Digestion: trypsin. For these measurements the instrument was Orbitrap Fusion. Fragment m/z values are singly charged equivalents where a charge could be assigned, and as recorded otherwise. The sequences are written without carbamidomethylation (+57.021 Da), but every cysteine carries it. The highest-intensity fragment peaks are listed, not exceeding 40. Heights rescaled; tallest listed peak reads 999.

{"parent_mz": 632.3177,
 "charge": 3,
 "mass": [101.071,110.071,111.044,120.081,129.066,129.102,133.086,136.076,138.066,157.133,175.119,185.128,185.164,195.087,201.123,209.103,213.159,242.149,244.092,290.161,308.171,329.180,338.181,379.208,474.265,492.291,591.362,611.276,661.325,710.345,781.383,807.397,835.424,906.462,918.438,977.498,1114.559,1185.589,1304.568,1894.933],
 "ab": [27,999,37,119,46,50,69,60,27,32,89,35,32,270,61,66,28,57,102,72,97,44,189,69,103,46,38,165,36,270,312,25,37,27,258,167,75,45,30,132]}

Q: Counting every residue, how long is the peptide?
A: A total of 18 residues.

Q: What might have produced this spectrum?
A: {"HGIALVEDAAHAVGSEYR": "secure"}

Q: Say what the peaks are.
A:
imm. H: 110.071
y7: 781.383
b2: 195.087
y6: 710.345
y8: 918.438
y2: 338.181
b10: 977.498
y5: 611.276
prec: 1894.933
b3: 308.171
y1: 175.119
b11: 1114.559
b3-H2O: 290.161
b4: 379.208
int AH: 209.103
imm. Y: 136.076
int GIA: 242.149
b5: 492.291
b12: 1185.589
b6: 591.362
b8: 835.424
int IA: 185.128
int IA-CO: 157.133
int LV-CO: 185.164
y12: 1304.568
int LV: 213.159
b9: 906.462

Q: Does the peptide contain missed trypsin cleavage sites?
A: It has none.

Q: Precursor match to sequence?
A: Calc. m/z 632.3184, error -1.1 ppm.

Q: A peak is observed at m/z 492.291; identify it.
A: m/z 492.291 represents b5, namely the first 5 residues (HGIAL), charge 1+.